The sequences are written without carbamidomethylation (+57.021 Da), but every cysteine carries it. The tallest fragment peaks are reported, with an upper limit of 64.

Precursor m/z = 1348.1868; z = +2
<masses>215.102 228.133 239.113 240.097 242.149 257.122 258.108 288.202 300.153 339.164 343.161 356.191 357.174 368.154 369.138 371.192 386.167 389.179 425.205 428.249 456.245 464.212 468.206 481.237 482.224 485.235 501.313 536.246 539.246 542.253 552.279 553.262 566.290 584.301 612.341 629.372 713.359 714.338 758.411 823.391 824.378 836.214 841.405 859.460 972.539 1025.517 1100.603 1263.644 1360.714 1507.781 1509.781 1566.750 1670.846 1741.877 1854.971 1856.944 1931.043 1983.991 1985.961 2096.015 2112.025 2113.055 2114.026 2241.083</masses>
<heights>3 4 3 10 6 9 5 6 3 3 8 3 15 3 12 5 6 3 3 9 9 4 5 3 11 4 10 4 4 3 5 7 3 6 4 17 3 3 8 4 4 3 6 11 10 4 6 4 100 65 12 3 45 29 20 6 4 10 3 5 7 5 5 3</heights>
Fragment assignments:
215.102	int(DV)
228.133	int(VQ)
240.097	int(QE-H2O)
242.149	b3+
257.122	int(QQ)
258.108	int(QE)
288.202	y2+
300.153	int(LAD)
339.164	b4-H2O+
343.161	int(DVQ)
356.191	int(VQQ)
357.174	b4+
368.154	int(QQE-H2O)
371.192	int(QEL)
386.167	int(QQE)
389.179	int(PYQ)
428.249	a5+
456.245	b5+
485.235	int(VQQE)
501.313	y5+
536.246	int(FPYQ)
566.290	b6-H2O+
584.301	b6+
612.341	y6-NH3+
629.372	y6+
758.411	y7+
823.391	b8-H2O+
824.378	b8-NH3+
841.405	b8+
859.460	y8+
972.539	y9+
1025.517	b10+
1100.603	y10+
1263.644	y11+
1360.714	y12+
1507.781	y13+
1670.846	y14+
1741.877	y15+
1854.971	y16+
1983.991	y17+
Candidate peptides:
#1 GLADVQQELAYFPYQLTEQGGVIR [0.99]
Calculated monoisotopic mass: 2694.3653 Da
Bond coverage: 18 of 23
Source protein: Chaperone protein DnaK (dnaK, A0A0K2GIK4)
Position in protein: 75-98
Measured neutral mass: 2694.359 Da
Stretches of unproven order: G1-A3, G20-V22, I23-R24

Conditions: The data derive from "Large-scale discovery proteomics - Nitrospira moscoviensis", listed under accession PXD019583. The sample material stems from Nitrospira moscoviensis. Sample conditions: run type: fraction series; strain: M-1; genome: NZ_CP011801.1; material: cells; medium: NOB mineral salts medium with nitrite; setting: membrane bioreactor, steady state; extract: soluble protein fraction, high pH reversed-phase fractionated; fraction: high pH fraction 6. Digestion: trypsin. Tandem mass spectra were obtained on Q Exactive.